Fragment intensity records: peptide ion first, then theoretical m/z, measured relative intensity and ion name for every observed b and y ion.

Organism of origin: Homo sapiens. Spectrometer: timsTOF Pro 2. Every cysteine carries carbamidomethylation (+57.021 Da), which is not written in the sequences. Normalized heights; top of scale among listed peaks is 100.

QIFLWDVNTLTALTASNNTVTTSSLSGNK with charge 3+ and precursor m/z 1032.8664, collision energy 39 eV
• m=242.15 h=61 (b2)
• m=318.18 h=41 (y3)
• m=405.21 h=86 (y4)
• m=502.30 h=100 (b4)
• m=518.29 h=34 (y5)
• m=605.33 h=10 (y6)
• m=661.83 h=52 (y13++)
• m=688.38 h=41 (b5)
• m=692.36 h=31 (y7)
• m=740.87 h=84 (y15++)
• m=793.41 h=54 (y8)
• m=803.41 h=27 (b6)
• m=847.93 h=50 (y17++)
• m=894.45 h=44 (y9)
• m=933.97 h=61 (y19++)
• m=993.52 h=32 (y10)
• m=1094.57 h=28 (y11)
• m=1117.57 h=64 (b9)
• m=1147.60 h=69 (y23++)
• m=1208.61 h=49 (y12)
• m=1230.65 h=29 (b10)
• m=1322.65 h=35 (y13)
• m=1409.69 h=49 (y14)
• m=1480.72 h=11 (y15)
• m=1581.77 h=41 (y16)
• m=1694.86 h=9 (y17)

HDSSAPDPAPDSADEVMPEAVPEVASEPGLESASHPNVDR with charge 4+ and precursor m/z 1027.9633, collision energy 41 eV
• m=404.17 h=78 (b8++)
• m=498.19 h=79 (b5)
• m=600.31 h=62 (y5)
• m=689.84 h=42 (y13++)
• m=710.27 h=19 (b7)
• m=746.79 h=88 (b15++)
• m=796.33 h=40 (b16++)
• m=878.36 h=34 (b9)
• m=974.90 h=57 (b19++)
• m=995.98 h=68 (y19++)
• m=1010.42 h=100 (b20++)
• m=1045.51 h=46 (y20++)
• m=1059.95 h=83 (b21++)
• m=1194.08 h=57 (y23++)
• m=1259.60 h=40 (y24++)
• m=1616.24 h=51 (y31++)

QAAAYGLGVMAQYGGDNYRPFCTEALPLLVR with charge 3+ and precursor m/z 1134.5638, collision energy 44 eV
• m=342.18 h=93 (b4)
• m=505.24 h=60 (b5)
• m=562.26 h=51 (b6)
• m=597.41 h=25 (y5)
• m=675.35 h=40 (b7)
• m=786.44 h=21 (y13++)
• m=831.44 h=42 (b9)
• m=924.99 h=100 (y15++)
• m=993.96 h=25 (b19++)
• m=1033.51 h=52 (b11)
• m=1039.53 h=75 (y18++)
• m=1121.06 h=50 (y19++)
• m=1161.57 h=18 (b12)
• m=1220.61 h=33 (y21++)
• m=1286.13 h=69 (y22++)
• m=1335.66 h=27 (y23++)
• m=1364.17 h=76 (y24++)
• m=1449.23 h=51 (y26++)